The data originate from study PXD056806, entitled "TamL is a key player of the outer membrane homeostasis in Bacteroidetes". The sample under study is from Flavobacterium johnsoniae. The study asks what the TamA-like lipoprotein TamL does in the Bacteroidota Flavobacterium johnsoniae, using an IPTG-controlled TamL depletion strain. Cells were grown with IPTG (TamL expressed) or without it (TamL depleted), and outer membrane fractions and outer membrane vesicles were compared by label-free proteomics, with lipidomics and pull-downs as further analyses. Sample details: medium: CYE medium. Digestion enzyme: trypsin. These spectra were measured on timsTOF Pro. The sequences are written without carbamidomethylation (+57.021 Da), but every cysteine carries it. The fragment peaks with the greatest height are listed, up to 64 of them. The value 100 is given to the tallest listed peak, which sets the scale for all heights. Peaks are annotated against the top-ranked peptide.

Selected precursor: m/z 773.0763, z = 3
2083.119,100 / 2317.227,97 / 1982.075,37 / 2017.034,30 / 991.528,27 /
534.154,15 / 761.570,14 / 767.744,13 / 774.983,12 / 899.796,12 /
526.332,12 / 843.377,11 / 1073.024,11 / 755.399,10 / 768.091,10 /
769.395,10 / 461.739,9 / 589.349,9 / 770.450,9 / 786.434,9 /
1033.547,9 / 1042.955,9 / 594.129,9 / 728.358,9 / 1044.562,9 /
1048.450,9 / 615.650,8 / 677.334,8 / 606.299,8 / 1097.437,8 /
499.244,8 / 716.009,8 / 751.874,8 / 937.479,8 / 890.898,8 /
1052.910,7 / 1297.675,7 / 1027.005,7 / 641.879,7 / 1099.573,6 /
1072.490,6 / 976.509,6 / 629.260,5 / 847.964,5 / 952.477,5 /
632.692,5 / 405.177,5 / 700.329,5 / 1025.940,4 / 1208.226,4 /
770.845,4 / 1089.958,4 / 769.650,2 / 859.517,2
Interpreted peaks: 770.450 is y7, 641.879 is y12 2+, 847.964 is y15 2+ +QFH, 1982.075 is y18 +STV, 991.528 is y18 2+, 2083.119 is y19 +T, 952.477 is b17 2+, 2017.034 is b18 +I, 1033.547 is y19-NH3 2+, 405.177 is b4-H2O, 2317.227 is precursor
Call: SFTSTVQFHGVDKLDQIIPGK, high, 90%
Modified residues: none
Molecular formula: C105H165N27O32
Precursor error: -1.9 ppm
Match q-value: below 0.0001
Measured neutral mass: 2316.207 Da